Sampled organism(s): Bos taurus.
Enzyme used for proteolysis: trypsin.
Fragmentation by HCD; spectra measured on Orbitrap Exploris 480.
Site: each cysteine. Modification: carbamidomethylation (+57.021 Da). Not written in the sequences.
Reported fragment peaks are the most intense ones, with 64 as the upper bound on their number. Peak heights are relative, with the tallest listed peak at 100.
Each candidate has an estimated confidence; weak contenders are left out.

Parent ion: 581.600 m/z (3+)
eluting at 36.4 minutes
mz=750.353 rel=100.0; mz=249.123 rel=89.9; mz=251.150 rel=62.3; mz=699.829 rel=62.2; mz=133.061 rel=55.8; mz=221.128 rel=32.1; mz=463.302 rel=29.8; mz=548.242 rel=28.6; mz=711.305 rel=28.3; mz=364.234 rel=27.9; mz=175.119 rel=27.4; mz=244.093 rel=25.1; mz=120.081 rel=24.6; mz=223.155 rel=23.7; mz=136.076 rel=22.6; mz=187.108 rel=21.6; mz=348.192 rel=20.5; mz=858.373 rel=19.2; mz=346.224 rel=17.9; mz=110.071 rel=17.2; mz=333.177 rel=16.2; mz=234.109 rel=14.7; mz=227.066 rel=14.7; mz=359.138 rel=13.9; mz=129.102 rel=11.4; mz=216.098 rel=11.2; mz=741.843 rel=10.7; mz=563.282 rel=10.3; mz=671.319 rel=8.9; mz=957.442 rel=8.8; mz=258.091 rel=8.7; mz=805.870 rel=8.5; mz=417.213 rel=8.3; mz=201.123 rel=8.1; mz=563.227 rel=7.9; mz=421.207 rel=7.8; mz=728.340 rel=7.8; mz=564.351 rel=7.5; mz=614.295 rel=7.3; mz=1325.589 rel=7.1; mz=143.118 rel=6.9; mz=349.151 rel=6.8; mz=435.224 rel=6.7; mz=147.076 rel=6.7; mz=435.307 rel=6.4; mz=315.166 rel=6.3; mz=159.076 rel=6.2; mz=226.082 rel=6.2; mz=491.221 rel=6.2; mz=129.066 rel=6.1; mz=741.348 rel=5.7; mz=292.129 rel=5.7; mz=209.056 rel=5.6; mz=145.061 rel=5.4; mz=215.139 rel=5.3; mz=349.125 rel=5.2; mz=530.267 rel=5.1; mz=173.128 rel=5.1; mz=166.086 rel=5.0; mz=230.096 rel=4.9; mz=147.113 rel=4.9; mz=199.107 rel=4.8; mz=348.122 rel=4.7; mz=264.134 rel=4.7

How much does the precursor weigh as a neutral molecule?
Evaluating 3 × (m/z − 1.00728) gives 1741.778 Da.

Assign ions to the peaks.
m/z 175.119: y1 +R
m/z 491.221: y4 +NSD
m/z 548.242: y5 +G
m/z 711.305: y6 +Y
m/z 858.373: y7 +F
m/z 957.442: y8 +V
m/z 614.295: y10 2+ +NR
m/z 671.319: y11 2+ +N
m/z 699.829: y12 2+ +G
m/z 750.353: y13 2+ +T
m/z 244.093: b2 +DQ
m/z 741.348: y13-H2O 2+
m/z 741.843: y13-NH3 2+
m/z 805.870: y14-NH3 2+
m/z 226.082: b2-H2O
m/z 227.066: b2-NH3
m/z 216.098: a2
m/z 120.081: immonium F
m/z 136.076: immonium Y

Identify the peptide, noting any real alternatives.
DQTGNNRVFYGNSDR (very strong)